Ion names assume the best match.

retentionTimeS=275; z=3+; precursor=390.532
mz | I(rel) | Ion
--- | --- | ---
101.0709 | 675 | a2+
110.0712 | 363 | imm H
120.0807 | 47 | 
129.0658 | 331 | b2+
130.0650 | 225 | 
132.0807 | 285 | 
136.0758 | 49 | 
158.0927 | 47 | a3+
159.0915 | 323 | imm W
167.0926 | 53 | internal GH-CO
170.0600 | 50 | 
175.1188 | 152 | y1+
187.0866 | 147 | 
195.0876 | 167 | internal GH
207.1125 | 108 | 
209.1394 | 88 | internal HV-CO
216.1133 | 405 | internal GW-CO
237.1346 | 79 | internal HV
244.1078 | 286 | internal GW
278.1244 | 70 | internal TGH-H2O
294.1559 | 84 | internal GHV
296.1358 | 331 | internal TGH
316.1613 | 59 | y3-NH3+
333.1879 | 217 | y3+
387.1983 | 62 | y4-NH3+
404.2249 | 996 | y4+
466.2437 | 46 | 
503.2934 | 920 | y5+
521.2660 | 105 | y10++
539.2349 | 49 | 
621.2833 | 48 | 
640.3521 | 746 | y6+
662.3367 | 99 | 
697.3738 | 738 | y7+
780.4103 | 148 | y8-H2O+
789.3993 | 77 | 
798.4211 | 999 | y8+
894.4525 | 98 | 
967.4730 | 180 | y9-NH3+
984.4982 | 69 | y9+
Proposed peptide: GAGWTGHVAGTR (very high)
Mods: none
Cleavages seen: 9 of 11
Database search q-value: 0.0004
Order taken from the database: G1-A2, G10-T11

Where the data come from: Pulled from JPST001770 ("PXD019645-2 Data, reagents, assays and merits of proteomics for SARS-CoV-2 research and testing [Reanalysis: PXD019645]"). Digestion: trypsin. What were the spectra measured on? Orbitrap Fusion Lumos.